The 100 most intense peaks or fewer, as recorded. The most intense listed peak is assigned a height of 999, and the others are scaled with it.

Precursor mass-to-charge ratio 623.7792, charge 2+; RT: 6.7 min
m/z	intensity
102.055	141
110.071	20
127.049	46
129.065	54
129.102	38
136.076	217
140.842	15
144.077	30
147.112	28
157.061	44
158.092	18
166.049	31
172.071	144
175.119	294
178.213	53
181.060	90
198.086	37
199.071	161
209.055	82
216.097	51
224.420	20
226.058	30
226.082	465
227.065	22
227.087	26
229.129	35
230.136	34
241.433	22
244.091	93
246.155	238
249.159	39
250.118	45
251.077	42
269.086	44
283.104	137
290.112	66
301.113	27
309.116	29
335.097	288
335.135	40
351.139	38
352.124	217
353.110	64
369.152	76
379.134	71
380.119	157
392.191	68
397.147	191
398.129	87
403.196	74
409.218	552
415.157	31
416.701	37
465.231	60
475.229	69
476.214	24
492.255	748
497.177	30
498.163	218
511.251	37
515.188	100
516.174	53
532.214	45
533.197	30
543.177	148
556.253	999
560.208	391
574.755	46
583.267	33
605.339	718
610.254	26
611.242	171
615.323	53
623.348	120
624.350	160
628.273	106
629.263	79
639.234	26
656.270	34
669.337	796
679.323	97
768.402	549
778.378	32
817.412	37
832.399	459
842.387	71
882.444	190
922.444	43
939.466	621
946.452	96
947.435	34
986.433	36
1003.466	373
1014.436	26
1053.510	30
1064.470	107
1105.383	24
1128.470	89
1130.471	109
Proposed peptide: ENGNYIM[Oxidation]YAR
Posterior probability: 0.99
Modifications: oxidation on M7; Monoisotopic mass: 1245.5448 Da; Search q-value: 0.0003
Peak identities: a_1 at 102.055 | imm. Y at 136.076 | NG-CO internal at 144.077 | y_1-NH3 at 158.092 | NG internal at 172.071 | y_1 at 175.119 | a_2 at 216.097 | b_2-H2O at 226.082 | b_2-NH3 at 227.065 | b_2-H2O iso1 at 227.087 | y_2-NH3 at 229.129 | b_2 at 244.091 | y_2 at 246.155 | b_3-H2O at 283.104 | b_3 at 301.113 | GNY internal at 335.135 | y_3-NH3 at 392.191 | b_4-H2O at 397.147 | b_4-NH3 at 398.129 | y_3 at 409.218 | b_4 at 415.157 | y_6++ at 416.701 | y_4-CH4SO at 492.255 | y_4 at 556.253 | b_5-H2O at 560.208 | y_5-CH4SO at 605.339 | y_5 at 669.337 | y_6-CH4SO at 768.402 | y_6 at 832.399 | y_7-CH4SO at 882.444 | y_8-CH4SO at 939.466 | y_8-NH3 at 986.433 | y_8 at 1003.466 | y_9-CH4SO at 1053.510

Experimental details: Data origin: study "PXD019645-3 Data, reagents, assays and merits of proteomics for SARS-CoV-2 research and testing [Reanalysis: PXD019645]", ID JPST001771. Recorded for this sample: material: cells. The proteins were cleaved with trypsin. Acquisition instrument: Orbitrap Fusion Lumos.